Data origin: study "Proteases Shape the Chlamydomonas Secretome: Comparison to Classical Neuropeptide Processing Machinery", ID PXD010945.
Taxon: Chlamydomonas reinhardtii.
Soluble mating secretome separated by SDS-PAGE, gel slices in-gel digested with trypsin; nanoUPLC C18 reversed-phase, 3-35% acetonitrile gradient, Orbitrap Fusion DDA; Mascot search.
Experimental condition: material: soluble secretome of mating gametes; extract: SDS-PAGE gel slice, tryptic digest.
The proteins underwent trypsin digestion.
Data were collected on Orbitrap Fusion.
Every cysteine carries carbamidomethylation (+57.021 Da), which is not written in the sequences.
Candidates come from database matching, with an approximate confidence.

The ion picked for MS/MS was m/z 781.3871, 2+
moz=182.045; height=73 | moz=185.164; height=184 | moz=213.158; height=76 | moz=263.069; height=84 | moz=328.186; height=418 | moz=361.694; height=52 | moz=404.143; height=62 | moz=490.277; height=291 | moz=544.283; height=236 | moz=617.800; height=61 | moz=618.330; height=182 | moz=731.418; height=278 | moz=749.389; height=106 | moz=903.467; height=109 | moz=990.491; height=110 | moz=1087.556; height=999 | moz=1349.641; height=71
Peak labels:
490.28  y4
618.33  y6
731.42  y7
903.47  y9
990.49  y10
1087.56  y11
544.28  y11++
617.80  y12++
1349.64  y13
213.16  b2
328.19  b3
185.16  a2
749.39  parent-CH4SO++
263.07  internal-DM(ox)
Proposed sequence: VLDM(ox)PSGDLGAPAFR (confidence 0.99)
Modified residues: oxidation on M4
Formula: C68H108N18O22S
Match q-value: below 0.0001